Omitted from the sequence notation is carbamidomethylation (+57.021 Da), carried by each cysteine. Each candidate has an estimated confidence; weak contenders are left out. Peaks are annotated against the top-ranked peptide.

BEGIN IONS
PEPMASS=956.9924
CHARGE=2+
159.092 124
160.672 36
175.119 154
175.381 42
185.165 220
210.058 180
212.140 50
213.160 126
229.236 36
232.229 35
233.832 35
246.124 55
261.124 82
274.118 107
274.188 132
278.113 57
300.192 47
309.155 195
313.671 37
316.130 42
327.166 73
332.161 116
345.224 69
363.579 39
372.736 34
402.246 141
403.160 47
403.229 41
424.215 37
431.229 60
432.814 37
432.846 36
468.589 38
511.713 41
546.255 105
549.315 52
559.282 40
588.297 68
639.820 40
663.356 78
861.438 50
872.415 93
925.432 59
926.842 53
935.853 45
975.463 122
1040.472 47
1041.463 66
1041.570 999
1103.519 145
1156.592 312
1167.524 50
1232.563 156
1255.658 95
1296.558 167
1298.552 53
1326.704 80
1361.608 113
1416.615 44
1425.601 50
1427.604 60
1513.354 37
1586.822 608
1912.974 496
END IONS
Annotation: 175.12 is y1 | 261.12 is int. PY | 274.19 is y2 | 309.16 is b3-H2O | 327.17 is b3 | 332.16 is int. PYA | 403.23 is y3 | 424.22 is b4 | 431.23 is int. PYAV | 546.26 is int. PYAVD | 872.42 is b8 | 1041.57 is y9 | 1156.59 is y10 | 1255.66 is y11 | 1326.70 is y12 | 1586.82 is y14 | 1912.97 is prec
Candidates, best first:
1. [+26.0157]-DGKPYAVDPSNLNIEVR (prob. 0.70)
Observed mass: 1911.970 Da

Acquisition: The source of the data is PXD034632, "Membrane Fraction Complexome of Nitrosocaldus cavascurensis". The sample was prepared from Candidatus Nitrosocaldus cavascurensis. Sample conditions: material: cell membrane fraction; medium: freshwater medium with 1 mM ammonium chloride and 1 mM pyruvate; setting: bioreactor batch culture at 68 °C, pH 7.0; extract: n-dodecyl-beta-D-maltoside solubilized membrane proteins, blue-native PAGE gel bands. Protein digestion was performed with trypsin. Measurements were performed with Q Exactive HF as the instrument. Where isotope peaks gave a fragment's charge, it was converted to its singly charged m/z.